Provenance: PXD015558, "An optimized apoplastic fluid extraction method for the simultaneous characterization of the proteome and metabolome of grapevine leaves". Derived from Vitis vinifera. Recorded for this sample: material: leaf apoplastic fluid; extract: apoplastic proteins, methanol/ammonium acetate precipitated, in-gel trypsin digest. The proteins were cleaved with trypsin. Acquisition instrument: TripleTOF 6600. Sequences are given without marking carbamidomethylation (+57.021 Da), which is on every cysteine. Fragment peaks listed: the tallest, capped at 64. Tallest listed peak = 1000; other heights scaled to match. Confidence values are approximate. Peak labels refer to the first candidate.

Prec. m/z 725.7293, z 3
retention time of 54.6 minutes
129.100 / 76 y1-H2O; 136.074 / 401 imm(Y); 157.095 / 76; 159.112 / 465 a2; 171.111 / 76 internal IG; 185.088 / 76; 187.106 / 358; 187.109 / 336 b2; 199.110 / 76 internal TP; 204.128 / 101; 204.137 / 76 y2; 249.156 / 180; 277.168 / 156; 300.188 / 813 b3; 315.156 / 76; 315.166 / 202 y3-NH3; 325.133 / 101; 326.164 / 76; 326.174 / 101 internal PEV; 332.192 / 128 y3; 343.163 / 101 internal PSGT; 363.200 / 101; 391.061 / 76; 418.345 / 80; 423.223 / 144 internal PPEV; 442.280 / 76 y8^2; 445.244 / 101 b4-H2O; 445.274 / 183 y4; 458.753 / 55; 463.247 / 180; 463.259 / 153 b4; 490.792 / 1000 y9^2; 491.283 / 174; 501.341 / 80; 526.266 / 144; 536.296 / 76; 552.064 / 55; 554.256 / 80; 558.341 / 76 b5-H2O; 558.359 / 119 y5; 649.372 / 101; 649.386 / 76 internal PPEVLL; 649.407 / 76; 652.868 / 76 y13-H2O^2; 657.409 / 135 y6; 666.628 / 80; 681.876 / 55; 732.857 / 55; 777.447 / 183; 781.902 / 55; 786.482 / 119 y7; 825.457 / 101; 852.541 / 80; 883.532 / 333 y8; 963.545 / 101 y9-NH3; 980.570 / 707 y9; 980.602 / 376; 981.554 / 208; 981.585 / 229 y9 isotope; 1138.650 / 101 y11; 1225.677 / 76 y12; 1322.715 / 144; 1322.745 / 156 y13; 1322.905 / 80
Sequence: SVLYIGGYPSGTPPEVLLQGK [very strong]
Mods: none
Calculated mass: 2174.1623 Da
Share of listed intensity explained: 64%
Bond coverage: 14 of 20
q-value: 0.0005
Neutral mass: 2174.166 Da